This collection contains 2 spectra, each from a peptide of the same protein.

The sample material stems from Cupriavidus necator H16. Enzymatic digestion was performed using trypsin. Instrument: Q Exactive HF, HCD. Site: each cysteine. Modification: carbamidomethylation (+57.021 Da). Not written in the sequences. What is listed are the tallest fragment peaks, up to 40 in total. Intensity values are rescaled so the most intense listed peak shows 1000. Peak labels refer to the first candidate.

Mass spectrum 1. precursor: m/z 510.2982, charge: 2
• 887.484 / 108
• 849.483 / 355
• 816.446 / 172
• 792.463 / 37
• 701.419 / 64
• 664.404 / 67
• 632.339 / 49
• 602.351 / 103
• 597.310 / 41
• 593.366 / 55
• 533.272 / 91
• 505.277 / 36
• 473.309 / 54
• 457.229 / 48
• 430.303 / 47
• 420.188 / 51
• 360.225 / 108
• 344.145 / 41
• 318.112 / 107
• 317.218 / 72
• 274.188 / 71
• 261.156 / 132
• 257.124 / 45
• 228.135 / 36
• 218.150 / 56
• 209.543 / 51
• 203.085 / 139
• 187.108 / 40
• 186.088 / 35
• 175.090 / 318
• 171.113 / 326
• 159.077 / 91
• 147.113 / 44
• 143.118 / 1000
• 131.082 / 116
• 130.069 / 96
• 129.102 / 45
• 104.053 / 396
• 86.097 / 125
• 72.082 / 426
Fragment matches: 147.113 = y1 +K, 218.150 = y2 +A, 317.218 = y3 +V, 430.303 = y4 +L, 593.366 = y5 +Y, 664.404 = y6 +A, 792.463 = y8 +GA, 849.483 = y9 +G, 171.113 = b2 +AV, 228.135 = b3 +G, 129.102 = y1-H2O, 143.118 = a2, 186.088 = internal-GGA, 257.124 = internal-GGAA, 72.082 = imm. V, 86.097 = imm. L/I
Leading candidate: AVGGAAYLVAK
Probability: 0.99

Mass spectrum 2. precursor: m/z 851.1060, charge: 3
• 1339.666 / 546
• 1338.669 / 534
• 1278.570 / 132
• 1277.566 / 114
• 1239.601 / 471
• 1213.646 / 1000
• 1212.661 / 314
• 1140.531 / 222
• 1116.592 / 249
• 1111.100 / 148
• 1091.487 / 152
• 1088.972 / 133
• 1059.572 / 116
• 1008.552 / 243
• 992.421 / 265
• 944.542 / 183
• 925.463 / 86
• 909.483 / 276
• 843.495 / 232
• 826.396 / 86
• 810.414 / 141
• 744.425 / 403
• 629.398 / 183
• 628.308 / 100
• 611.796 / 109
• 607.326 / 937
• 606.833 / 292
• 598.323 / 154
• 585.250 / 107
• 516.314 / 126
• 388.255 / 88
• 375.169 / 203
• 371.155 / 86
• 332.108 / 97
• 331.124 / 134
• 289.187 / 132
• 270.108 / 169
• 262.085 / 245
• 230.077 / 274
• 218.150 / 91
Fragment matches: 218.150 = y2 +AK, 289.187 = y3 +A, 388.255 = y4 +V, 516.314 = y5 +Q, 629.398 = y6 +I, 744.425 = y7 +D, 843.495 = y8 +V, 944.542 = y9 +T, 1059.572 = y10 +N(deam), 1116.592 = y11 +G, 1213.646 = y12 +P, 607.326 = y12^2, 1111.100 = y21^2, 230.077 = b2 +DN, 331.124 = b3 +T, 1140.531 = b10, 1239.601 = b11 +V, 1338.669 = b12 +V, 598.323 = y12-H2O^2, 611.796 = b11-NH3^2, 270.108 = internal-PGN(deam), 371.155 = internal-PGN(deam)T, 585.250 = internal-PGN(deam)TVD, 1339.666 = b12 13C
Leading candidate: DNTPAVIHYEVVPGN(deam)TVDIQVAAK
Probability: 0.99

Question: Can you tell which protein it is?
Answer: Fumarate hydratase class I (fumA, Q0K8Q6).

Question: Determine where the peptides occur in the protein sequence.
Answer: DNTPAVIHYEVVPGNTVDIQVAAK (127-150), AVGGAAYLVAK (438-448).

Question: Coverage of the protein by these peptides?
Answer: 7%, that is 35 of 507 residues.